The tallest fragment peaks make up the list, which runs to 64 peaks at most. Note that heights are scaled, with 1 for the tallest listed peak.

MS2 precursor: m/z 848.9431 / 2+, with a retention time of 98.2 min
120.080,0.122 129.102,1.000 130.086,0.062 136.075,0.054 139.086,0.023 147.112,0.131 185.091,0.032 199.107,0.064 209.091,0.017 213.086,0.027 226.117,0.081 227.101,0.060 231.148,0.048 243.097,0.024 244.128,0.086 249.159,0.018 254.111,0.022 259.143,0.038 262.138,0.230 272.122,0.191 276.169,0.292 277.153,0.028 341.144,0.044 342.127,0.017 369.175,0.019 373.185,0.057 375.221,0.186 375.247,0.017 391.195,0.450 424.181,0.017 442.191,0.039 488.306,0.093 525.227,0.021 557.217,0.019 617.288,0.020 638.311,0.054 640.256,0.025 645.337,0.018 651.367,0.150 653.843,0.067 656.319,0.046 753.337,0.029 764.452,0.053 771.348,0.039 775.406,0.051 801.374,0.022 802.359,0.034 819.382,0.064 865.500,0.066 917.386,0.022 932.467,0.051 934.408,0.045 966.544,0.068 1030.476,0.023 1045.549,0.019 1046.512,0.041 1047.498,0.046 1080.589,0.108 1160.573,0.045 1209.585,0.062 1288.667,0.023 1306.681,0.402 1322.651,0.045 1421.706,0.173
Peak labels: y1 +K (147.112), y2 +D (262.138), y3 +L (375.221), y4 +I (488.306), y5 +Y (651.367), y6 +L (764.452), y7 +T (865.500), y8 +T (966.544), y9 +N (1080.589), y11 +PE (1306.681), y11²⁺ (653.843), y12 +D (1421.706), y13²⁺ +K (775.406), b2 +FK (276.169), b3 +D (391.195), b5 +PE (617.288), b9 (1046.512), b11 +YI (1322.651), y1-H2O (129.102), y1-NH3 (130.086), y2-H2O (244.128), y11-H2O (1288.667), y11-NH3²⁺ (645.337), b2-NH3 (259.143), b3-H2O (373.185), int DP-CO (185.091), int PE-CO (199.107), int PE-H2O (209.091), int DP (213.086), int PE (227.101), int LY-CO (249.159), int LY (277.153), int PEN (341.144), int DPE (342.127), int PENT (442.191), int PENTTL (656.319), imm F (120.080), imm Y (136.075)
First choice: FKDPENTTLYILDK
Confidence: 0.99
Mods: none | Calculated mass: 1695.8720 Da | Mass error: -0.2 ppm | Share of listed intensity explained: 81% | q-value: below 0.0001 | Observed mass: 1695.872 Da | Residues the ladder does not order: P4-E5

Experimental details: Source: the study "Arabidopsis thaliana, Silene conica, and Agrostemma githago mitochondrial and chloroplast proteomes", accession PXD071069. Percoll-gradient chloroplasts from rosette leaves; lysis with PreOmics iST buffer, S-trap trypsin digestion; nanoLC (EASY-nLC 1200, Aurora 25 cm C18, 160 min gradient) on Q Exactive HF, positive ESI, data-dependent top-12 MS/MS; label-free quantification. The sample: organism: Arabidopsis thaliana; strain: Col-0; material: purified chloroplasts from rosette leaves; time: about 9 weeks after sowing; medium: potting mix, short day (10 h light); extract: PreOmics iST lysis, S-trap tryptic digest. Digestion of the proteins employed trypsin. MS/MS on Q Exactive HF, fragmentation by HCD.